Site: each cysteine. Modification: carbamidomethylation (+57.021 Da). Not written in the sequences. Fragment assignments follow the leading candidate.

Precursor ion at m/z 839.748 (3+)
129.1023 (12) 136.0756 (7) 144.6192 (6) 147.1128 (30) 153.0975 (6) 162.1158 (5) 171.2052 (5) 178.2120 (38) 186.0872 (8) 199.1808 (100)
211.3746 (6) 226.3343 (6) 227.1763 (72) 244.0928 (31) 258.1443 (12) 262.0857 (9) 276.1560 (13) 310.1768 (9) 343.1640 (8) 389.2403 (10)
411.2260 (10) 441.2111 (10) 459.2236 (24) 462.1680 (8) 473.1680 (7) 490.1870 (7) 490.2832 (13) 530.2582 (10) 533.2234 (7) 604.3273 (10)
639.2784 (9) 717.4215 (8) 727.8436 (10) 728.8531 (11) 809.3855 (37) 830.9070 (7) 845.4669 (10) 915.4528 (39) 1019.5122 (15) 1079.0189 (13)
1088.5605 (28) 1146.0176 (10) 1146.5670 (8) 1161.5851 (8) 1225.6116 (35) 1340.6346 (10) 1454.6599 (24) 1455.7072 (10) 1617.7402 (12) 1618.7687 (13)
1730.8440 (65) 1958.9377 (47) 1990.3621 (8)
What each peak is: y1-H2O+ = 129.1023, Imm-Y = 136.0756, y1+ = 147.1128, AN internal = 186.0872, a2+ = 199.1808, b2+ = 227.1763, NE internal = 244.0928, y2-H2O+ = 258.1443, NM(ox) internal = 262.0857, y2+ = 276.1560, y3+ = 389.2403, y4+ = 490.2832, y5+ = 604.3273, y6+ = 717.4215, y12++ = 727.8436, y13++ = 809.3855, y7+ = 845.4669, y15++ = 915.4528, y9+ = 1088.5605, y19++ = 1146.0176, y10+ = 1225.6116, y11+ = 1340.6346, y12+ = 1454.6599, y13+ = 1617.7402, y14+ = 1730.8440, y16+ = 1958.9377
Proposed peptide: LLANM(ox)EVLYNDHNEQLNTLEK
Confidence: secure
Modifications: oxidation on M5
Molecular formula: C108H173N29O38S
Calculated mass: 2516.2217 Da
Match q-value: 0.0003

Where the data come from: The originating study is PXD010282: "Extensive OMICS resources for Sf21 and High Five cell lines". Species listed for the study: Spodoptera frugiperda and Trichoplusia ni. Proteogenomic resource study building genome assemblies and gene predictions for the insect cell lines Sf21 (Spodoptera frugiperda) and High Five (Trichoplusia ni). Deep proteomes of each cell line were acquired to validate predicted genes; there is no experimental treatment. Recorded for this sample: strain: High Five; material: cells; extract: tryptic peptides, high pH reversed-phase prefractionated; method: MaxQuant Andromeda peak list, HCD FTMS. Digestion of the proteins employed trypsin. Processing: isotope clusters collapsed and converted to charge 1; other peaks left as measured.